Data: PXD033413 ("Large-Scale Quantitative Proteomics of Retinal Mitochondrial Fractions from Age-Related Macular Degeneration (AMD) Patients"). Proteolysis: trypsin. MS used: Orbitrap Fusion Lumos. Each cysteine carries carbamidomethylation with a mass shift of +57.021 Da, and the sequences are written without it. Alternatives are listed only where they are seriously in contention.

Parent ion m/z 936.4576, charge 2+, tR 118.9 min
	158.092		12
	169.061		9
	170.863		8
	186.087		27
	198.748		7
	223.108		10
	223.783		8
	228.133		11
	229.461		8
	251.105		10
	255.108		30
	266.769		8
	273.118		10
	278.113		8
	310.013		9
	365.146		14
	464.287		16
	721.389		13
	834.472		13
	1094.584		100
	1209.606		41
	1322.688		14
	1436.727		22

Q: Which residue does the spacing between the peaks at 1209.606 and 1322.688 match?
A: Gap of 113.082 observed, consistent with residue mass 113.084 for leucine or isoleucine (L/I).

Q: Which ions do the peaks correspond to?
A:
a(2)	158.092
b(2)-NH3	169.061
b(2)	186.087
int NL	228.133
b(3)-H2O	255.108
b(3)	273.118
int YN	278.113
int SYN	365.146
y(4)	464.287
y(6)	721.389
y(7)	834.472
y(9)	1094.584
y(10)	1209.606
y(11)	1322.688
y(12)	1436.727

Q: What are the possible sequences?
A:
#1 NASYNLDPYIQEFGIK [confident, 99%]

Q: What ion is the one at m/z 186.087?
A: m/z 186.087 = b(2); the first 2 residues (NA), charge 1+.